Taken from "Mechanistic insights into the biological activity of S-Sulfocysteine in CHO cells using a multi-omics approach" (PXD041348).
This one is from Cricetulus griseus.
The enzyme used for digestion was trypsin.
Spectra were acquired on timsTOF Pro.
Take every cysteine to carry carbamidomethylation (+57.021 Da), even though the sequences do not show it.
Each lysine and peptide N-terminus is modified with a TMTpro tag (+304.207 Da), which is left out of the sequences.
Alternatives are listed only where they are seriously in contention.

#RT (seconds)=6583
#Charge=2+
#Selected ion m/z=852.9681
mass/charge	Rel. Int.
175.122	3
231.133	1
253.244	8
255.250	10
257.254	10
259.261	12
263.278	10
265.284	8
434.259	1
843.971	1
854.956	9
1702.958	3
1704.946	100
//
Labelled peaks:
175.122,y1 +R
434.259,b1 +E
843.971,precursor-H2O++
1704.946,precursor
Ranked matches:
* ETAGVEAIQLVDR (60%)
Precursor neutral mass: 1703.922 Da